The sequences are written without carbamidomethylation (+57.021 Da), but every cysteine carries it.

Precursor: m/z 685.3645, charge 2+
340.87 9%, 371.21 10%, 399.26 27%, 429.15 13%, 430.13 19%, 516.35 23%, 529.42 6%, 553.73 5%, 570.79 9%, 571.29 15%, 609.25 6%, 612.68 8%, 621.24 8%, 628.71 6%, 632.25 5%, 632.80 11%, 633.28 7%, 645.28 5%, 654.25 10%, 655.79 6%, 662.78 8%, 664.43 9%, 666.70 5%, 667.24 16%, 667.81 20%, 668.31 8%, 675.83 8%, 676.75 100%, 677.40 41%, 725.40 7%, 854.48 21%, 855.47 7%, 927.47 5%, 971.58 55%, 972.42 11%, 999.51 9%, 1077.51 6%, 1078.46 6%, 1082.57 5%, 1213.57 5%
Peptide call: RLEPSAAENNLR
Assignment confidence: 0.99
Calculated monoisotopic mass: 1368.7110 Da
Error: +2.5 ppm
Intensity explained: 50%
Backbone bonds with an ion: 5 of 11
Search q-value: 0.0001
Protein: Polyadenylation and cleavage factor homolog 4 (PCFS4, Q0WPF2)
Measured neutral mass: 1368.714 Da
Residues whose order the peaks leave open: L2-E3, P4-A6, N9-R12
Interpreted peaks: {"516.35": "y4+", "645.28": "y5+", "971.58": "y9+", "1213.57": "y11+", "399.26": "b3+", "654.25": "b6+", "725.40": "b7+", "854.48": "b8+", "371.21": "a3+", "676.75": "prec-H2O++", "855.47": "b8+ M+1", "972.42": "y9+ M+1"}

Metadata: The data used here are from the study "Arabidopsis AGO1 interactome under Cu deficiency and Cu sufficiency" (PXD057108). The sample was obtained from Arabidopsis thaliana. Conditions of this sample: strain: Col-0; material: seedlings; time: 12 days growth; extract: Strep-Tactin affinity purification of TST-AGO1 complexes. The digest was prepared with trypsin. Instrument: Orbitrap Fusion; fragmentation: CID. The fragment scans are low resolution (about ±0.5 m/z).